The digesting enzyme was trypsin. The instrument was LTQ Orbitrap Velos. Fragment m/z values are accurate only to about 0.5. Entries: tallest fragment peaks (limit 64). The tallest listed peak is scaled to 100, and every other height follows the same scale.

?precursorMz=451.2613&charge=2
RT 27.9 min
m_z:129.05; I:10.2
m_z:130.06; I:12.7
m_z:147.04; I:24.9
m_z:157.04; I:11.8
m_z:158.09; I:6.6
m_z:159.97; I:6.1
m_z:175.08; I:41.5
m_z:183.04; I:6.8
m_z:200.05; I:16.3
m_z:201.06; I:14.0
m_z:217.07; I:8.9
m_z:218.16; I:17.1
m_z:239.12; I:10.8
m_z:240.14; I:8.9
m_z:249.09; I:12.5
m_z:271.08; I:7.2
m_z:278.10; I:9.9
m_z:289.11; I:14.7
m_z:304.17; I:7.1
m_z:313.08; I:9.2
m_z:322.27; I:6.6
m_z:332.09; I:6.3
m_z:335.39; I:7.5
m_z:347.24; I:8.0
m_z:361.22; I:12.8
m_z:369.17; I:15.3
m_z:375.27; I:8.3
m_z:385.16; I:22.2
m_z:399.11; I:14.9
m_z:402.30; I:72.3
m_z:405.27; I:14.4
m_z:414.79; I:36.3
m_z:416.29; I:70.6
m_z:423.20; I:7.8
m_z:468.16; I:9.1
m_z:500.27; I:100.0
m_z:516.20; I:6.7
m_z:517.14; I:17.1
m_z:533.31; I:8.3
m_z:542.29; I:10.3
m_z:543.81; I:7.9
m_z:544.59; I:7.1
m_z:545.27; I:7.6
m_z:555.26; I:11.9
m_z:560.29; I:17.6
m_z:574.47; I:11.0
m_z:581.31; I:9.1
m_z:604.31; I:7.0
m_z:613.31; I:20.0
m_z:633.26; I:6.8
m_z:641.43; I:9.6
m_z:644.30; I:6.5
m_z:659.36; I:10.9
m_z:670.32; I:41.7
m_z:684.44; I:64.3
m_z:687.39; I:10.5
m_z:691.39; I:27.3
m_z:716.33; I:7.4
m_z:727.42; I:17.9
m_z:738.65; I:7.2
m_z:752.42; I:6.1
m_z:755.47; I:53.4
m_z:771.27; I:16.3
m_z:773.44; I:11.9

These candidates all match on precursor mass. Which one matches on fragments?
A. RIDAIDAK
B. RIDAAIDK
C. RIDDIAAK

C (RIDDIAAK). Tally of matched b and y ions: 6 for A, 5 for B and 10 for C.

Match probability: 95%
Peak identities: 147.04 [y1] | 218.16 [y2] | 289.11 [y3] | 402.30 [y4] | 517.14 [y5] | 385.16 [b3] | 500.27 [b4] | 613.31 [b5] | 684.44 [b6] | 755.47 [b7] | 130.06 [y1-NH3] | 200.05 [y2-H2O] | 271.08 [y3-H2O] | 129.05 [a1 or y1-H2O] | 727.42 [y7-H2O or a7]